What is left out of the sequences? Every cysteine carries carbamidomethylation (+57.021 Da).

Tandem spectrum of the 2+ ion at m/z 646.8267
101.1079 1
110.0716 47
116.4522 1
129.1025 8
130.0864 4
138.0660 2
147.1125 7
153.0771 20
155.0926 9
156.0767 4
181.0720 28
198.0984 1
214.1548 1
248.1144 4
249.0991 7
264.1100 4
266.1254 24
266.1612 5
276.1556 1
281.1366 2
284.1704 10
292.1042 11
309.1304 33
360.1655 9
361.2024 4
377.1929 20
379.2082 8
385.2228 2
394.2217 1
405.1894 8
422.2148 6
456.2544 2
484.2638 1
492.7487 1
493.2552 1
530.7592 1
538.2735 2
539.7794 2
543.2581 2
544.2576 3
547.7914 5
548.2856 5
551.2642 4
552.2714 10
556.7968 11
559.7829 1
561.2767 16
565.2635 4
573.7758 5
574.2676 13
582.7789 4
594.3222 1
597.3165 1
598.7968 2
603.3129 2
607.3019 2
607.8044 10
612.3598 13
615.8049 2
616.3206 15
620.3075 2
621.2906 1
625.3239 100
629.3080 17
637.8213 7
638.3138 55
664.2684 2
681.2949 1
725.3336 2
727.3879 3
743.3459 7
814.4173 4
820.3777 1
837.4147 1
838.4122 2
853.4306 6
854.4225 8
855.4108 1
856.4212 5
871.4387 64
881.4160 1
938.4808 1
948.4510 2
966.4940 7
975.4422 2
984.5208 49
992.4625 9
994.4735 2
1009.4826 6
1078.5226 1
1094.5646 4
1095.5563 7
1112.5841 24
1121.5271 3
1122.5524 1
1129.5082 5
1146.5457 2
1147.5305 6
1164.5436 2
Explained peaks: 871.4387 (y8), 638.3138 (prec-NH3^2), 984.5208 (y9), 110.0716 (H immonium), 309.1304 (b2), 181.0720 (b1), 1112.5841 (y10), 153.0771 (a1), 612.3598 (y5), 292.1042 (b2-NH3), 556.7968 (y10^2), 284.1704 (y2), 992.4625 (b9-NH3), 129.1025 (y1-H2O), 405.1894 (b3-NH3), 854.4225 (y8-NH3), 147.1125 (y1), 637.8213 (prec-H2O^2), 1095.5563 (y10-NH3), 422.2148 (b3), 1009.4826 (b9), 853.4306 (y8-H2O), 266.1612 (y2-H2O), 547.7914 (y10-H2O^2), 548.2856 (y10-NH3^2), 573.7758 (b10^2), 1129.5082 (b10-NH3), 814.4173 (y7), 565.2635 (b10-NH3^2), 130.0864 (y1-NH3), 1094.5646 (y10-H2O), 727.3879 (y6), 281.1366 (a2), 664.2684 (b6-NH3), 1146.5457 (b10), 456.2544 (y4), 385.2228 (y3), 681.2949 (b6), 820.3777 (b7-NH3), 394.2217 (a3), 101.1079 (K immonium)
Rank 1: [+43.0058]-HQIGSDRATHK - 99%
Modified residues: carbamylation on the N-terminus
Theoretical neutral mass: 1291.6381 Da
Precursor error: +0.5 ppm
Matched intensity: 58%
Protein match: Zinc finger protein Rlf (RLF, Q13129)

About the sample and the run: Source species: Homo sapiens. Recorded for this sample: strain: U2OS; treatment: hydroxyurea; time: 24 h; extract: His10-SUMO-2 conjugate purification (denaturing). Enzymatic digestion was performed using trypsin. For these spectra the fragmentation method was HCD.